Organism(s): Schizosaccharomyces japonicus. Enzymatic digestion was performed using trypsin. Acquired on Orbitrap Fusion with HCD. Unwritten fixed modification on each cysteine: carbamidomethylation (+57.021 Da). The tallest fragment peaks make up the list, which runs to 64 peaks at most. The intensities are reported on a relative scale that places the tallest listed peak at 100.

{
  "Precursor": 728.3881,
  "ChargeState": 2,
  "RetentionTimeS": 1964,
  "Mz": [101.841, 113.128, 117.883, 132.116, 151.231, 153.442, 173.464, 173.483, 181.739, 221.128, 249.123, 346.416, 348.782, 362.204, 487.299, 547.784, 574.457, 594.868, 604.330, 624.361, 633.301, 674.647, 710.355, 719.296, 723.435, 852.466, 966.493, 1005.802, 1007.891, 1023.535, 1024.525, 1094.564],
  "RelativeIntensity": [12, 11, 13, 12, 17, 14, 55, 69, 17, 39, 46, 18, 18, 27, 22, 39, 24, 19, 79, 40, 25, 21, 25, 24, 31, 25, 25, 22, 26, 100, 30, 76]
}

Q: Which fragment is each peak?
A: 487.299 -> y5, 624.361 -> y6 +H, 723.435 -> y7 +V, 852.466 -> y8 +E, 966.493 -> y9 +N, 1023.535 -> y10 +G, 1094.564 -> y11 +A, 547.784 -> y11^2, 604.330 -> y12^2 +L, 249.123 -> b2 +TF, 362.204 -> b3 +L, 221.128 -> a2

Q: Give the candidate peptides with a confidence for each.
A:
- TFLAGNEVHAVAAR, probability 99%

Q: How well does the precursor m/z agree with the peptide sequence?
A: Calculation gives m/z 728.3888, hence an error of -0.9 ppm.